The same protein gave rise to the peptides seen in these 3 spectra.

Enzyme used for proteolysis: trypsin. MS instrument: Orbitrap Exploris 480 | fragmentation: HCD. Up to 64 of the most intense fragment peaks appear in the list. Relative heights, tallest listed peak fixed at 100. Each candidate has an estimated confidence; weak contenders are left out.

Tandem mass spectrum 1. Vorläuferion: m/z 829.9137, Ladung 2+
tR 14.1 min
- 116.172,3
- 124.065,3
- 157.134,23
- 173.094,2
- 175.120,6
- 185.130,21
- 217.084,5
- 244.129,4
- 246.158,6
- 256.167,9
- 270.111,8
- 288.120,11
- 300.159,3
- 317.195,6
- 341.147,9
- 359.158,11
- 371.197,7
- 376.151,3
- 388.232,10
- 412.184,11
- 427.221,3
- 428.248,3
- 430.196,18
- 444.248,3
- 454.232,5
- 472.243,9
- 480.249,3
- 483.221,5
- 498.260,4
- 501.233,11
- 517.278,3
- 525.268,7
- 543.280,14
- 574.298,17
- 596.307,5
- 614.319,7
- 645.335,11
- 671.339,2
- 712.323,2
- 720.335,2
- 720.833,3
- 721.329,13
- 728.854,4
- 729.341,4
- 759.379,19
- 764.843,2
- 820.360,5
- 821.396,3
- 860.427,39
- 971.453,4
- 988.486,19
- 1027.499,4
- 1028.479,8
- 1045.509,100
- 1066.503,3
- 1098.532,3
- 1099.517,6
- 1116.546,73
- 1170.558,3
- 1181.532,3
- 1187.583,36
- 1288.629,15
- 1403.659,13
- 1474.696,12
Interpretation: AIADTAAGQTNAGEAAAR
Posterior probability: 99%
Lower-ranked matches: none in contention
Fragment annotation: {"y11": 1045.509, "y12": 1116.546, "y9": 860.427, "y13": 1187.583, "a2": 157.134, "b2": 185.130, "y10": 988.486, "y8": 759.379, "y6": 574.298, "y14": 1288.629, "b6": 543.280, "y15": 1403.659, "y16": 1474.696, "internal ADT": 288.120, "y7": 645.335, "internal ADTA": 359.158, "y4": 388.232, "b5": 472.243, "b3": 256.167, "y11-NH3": 1028.479, "internal ADT-H2O": 270.111, "b6-H2O": 525.268, "b7": 614.319, "b4": 371.197, "y12-NH3": 1099.517, "y2": 246.158, "y3": 317.195, "y1": 175.120, "b5-H2O": 454.232, "b7-H2O": 596.307, "internal DT": 217.084, "y16-NH3 2+": 729.341, "internal TAA": 244.129, "y10-NH3": 971.453, "y11-H2O": 1027.499, "prec-NH3 2+": 821.396, "internal IAD": 300.159, "a5": 444.248, "y5": 517.278, "y12-H2O": 1098.532, "y13-NH3": 1170.558, "b8": 671.339, "internal TA": 173.094}

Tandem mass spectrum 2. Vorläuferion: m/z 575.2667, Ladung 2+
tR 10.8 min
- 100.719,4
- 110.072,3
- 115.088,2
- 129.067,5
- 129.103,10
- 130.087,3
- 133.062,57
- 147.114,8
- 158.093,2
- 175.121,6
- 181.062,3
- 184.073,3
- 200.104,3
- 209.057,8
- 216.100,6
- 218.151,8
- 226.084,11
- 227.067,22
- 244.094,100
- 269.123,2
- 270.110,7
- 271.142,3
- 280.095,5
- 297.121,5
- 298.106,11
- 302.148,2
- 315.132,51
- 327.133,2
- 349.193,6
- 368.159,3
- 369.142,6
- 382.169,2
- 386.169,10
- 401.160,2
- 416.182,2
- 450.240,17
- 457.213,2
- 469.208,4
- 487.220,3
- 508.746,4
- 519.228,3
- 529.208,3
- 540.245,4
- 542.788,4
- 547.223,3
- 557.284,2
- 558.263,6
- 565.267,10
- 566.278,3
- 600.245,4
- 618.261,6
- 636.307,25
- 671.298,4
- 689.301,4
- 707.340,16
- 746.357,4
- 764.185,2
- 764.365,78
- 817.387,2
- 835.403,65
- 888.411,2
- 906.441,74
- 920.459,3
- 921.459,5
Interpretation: DQAAGAADTMAK
Posterior probability: 99%
Lower-ranked matches: none in contention
Fragment annotation: {"b2": 244.094, "y8": 764.365, "y10": 906.441, "y9": 835.403, "b3": 315.132, "y6": 636.307, "b2-NH3": 227.067, "y4": 450.240, "y7": 707.340, "b3-NH3": 298.106, "b2-H2O": 226.084, "y1-H2O": 129.103, "b4": 386.169, "y5": 565.267, "y2": 218.151, "y1": 147.114, "y3": 349.193, "b4-NH3": 369.142, "a2": 216.100, "internal AG": 129.067, "b3-H2O": 297.121, "y11-H2O 2+": 508.746, "y8-H2O": 746.357, "b4-H2O": 368.159, "internal QAA": 271.142, "y1-NH3": 130.087, "internal QA": 200.104, "y9-H2O": 817.387}

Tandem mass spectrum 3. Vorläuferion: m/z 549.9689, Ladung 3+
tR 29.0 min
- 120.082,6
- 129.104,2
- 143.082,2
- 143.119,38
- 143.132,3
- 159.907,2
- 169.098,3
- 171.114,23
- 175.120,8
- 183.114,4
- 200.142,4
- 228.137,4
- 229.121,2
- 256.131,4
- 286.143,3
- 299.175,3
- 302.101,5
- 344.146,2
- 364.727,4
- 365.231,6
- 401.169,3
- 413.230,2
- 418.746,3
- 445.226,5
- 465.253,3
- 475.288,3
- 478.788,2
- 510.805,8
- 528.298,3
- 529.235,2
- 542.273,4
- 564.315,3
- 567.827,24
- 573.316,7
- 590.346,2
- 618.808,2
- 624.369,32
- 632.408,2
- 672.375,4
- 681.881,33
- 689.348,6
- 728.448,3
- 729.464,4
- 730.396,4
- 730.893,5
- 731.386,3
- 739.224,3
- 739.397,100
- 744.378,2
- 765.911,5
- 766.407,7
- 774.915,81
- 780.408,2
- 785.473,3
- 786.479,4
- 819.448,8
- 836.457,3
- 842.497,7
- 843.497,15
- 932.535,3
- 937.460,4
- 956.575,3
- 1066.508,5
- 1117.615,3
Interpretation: VADDLNALFVGTTRR
Posterior probability: 99%
Lower-ranked matches: none in contention
Fragment annotation: {"y13 2+": 739.397, "y14 2+": 774.915, "a2": 143.119, "y12 2+": 681.881, "y11 2+": 624.369, "y10 2+": 567.827, "b2": 171.114, "y1": 175.120, "y9 2+": 510.805, "y7-NH3": 819.448, "y5-NH3": 573.316, "y14-NH3 2+": 766.407, "immonium F": 120.082, "y13-H2O 2+ isotope": 730.893, "internal ADD": 302.101, "y14-H2O 2+": 765.911, "internal LN-CO": 200.142, "y13-H2O 2+": 730.396, "internal LN": 228.137, "b3": 286.143, "y8 2+": 475.288, "b4": 401.169, "internal LNA": 299.175, "y7 2+": 418.746, "y8-NH3": 932.535, "y10-NH3": 1117.615, "y5": 590.346, "internal DL": 229.121, "internal DDL": 344.146}

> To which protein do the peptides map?
Methyl-accepting chemotaxis protein (C3Y92_16180, A0A4P6HPR1, Solidesulfovibrio carbinolicus).

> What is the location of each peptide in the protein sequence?
DQAAGAADTMAK (302-313), AIADTAAGQTNAGEAAAR (453-470), VADDLNALFVGTTRR (499-513).

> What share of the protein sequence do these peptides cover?
The peptides include 45 of the 513 residues of the protein (9%).